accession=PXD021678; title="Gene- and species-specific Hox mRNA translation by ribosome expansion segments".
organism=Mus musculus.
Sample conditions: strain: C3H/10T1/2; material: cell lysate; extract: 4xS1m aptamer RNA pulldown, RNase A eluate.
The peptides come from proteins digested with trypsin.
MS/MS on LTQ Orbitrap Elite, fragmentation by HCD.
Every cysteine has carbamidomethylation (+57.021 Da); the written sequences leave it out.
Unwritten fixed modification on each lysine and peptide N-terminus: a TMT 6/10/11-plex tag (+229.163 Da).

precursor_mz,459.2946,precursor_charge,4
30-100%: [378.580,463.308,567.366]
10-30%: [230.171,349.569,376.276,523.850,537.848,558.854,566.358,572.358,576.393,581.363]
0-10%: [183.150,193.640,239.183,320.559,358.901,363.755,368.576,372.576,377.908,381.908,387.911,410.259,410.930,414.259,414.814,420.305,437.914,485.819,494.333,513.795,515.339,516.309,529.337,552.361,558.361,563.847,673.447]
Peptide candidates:
  RKIMSSPLSK, secure, 99%
Modifications: only the fixed ones | Error: +0.8 ppm | Observed mass: 1833.149 Da | Residues whose order the peaks leave open: K2-M4
Fragment ions: 193.64: b1^2; 230.17: whole tag; 358.90: b5^3; 363.76: b2-NH3^2; 376.28: y1; 387.91: b6^3; 463.31: y2; 485.82: b4-NH3^2; 494.33: b4^2; 529.34: b5-NH3^2; 537.85: b5^2; 572.36: b6-H2O^2; 576.39: y3; 581.36: b6^2; 673.45: y4